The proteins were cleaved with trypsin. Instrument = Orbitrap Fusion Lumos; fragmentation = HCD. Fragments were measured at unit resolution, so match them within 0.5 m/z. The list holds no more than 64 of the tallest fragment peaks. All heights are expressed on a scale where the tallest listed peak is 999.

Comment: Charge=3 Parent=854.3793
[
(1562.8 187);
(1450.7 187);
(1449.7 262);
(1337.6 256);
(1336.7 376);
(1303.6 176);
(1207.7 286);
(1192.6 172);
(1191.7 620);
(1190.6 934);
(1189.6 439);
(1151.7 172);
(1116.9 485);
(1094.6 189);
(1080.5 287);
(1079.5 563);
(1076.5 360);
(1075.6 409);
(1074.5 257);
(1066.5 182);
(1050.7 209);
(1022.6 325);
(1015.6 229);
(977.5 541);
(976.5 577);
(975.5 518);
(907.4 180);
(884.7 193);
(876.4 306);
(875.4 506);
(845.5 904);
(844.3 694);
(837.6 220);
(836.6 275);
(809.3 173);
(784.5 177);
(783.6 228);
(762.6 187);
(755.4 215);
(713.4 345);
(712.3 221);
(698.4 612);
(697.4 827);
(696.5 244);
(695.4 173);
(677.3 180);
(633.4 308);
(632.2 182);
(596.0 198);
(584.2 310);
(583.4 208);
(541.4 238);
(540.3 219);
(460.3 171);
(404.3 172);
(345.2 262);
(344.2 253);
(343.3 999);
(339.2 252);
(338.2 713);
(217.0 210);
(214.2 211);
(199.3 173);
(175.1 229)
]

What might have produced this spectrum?
  ESISDDQSHLLEQGFYQMDYR (99%)

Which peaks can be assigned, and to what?
175.1 (y(1)), 338.2 (y(2)), 584.2 (y(4)), 712.3 (y(5)), 875.4 (y(6)), 1022.6 (y(7)), 1079.5 (y(8)), 540.3 (y(8)++), 1207.7 (y(9)), 1336.7 (y(10)), 1449.7 (y(11)), 1562.8 (y(12)), 1015.6 (y(16)++), 1116.9 (y(18)++), 217.0 (b(2)), 695.4 (y(5)-NH3), 199.3 (b(2)-H2O), 1094.6 (b(10)-H2O), 844.3 (b(15)++ or b(8)-H2O), 876.4 (y(6) isotope), 1080.5 (y(8) isotope), 1337.6 (y(10) isotope), 1450.7 (y(11) isotope)

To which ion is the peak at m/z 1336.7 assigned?
The peak at m/z 1336.7 is the ion y(10), which here means the last 10 residues (EQGFYQMDYR), charge 1+.

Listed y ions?
y1, y2, y4, y5, y6, y7, y8, y9, y10, y11, y12, y16 and y18.

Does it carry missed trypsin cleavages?
There are none.

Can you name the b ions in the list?
b2.